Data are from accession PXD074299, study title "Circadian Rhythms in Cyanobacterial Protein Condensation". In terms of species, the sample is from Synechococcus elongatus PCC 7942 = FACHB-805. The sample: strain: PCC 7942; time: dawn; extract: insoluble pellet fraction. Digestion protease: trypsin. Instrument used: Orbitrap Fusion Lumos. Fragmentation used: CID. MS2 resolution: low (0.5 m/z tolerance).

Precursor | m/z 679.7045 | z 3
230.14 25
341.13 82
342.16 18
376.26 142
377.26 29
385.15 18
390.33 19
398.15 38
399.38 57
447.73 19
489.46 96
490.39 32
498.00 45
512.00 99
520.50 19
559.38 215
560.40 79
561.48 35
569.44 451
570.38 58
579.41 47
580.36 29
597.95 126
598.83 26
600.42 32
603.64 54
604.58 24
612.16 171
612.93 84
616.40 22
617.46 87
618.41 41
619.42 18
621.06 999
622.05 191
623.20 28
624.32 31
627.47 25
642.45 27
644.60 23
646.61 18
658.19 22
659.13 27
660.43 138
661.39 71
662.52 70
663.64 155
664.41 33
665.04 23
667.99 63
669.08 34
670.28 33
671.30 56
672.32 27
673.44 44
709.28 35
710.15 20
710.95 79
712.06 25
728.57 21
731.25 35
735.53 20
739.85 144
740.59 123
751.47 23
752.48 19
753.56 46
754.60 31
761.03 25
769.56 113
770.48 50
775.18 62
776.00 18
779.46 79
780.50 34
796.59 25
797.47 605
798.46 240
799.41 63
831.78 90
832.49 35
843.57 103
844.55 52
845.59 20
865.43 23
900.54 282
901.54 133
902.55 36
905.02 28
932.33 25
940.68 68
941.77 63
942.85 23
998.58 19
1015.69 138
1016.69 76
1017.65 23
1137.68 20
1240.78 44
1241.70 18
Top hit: (tmt)-SLETHPQDGPEQLK(tmt)
Certainty: almost certain
Runners-up: n/a
Calculated monoisotopic mass: 2036.0944 Da
Cleavages seen: 9 of 13
Peak annotations: {"y9 2+": 621.06, "b5": 797.47, "b8 2+": 569.44, "y6": 900.54, "b5 13C": 798.46, "b3": 559.38, "y11 2+": 739.85, "y1": 376.26, "y7": 1015.69, "b4": 660.43, "y6 13C": 901.54, "b9 2+": 597.95, "a5": 769.56, "y5": 843.57, "b7 2+": 512.00, "y2": 489.46, "b13 2+": 831.78, "y3": 617.46, "b5-H2O": 779.46, "b3 13C": 560.40, "b11 2+": 710.95, "y7 13C": 1016.69, "b4 13C": 661.39, "y5 13C": 844.55, "y9": 1240.78, "y3 13C": 618.41, "b5-H2O 13C": 780.50, "y3-NH3": 600.42, "y2 13C": 490.39, "y1 13C": 377.26, "b4-H2O": 642.45, "b8": 1137.68, "y9 13C": 1241.70}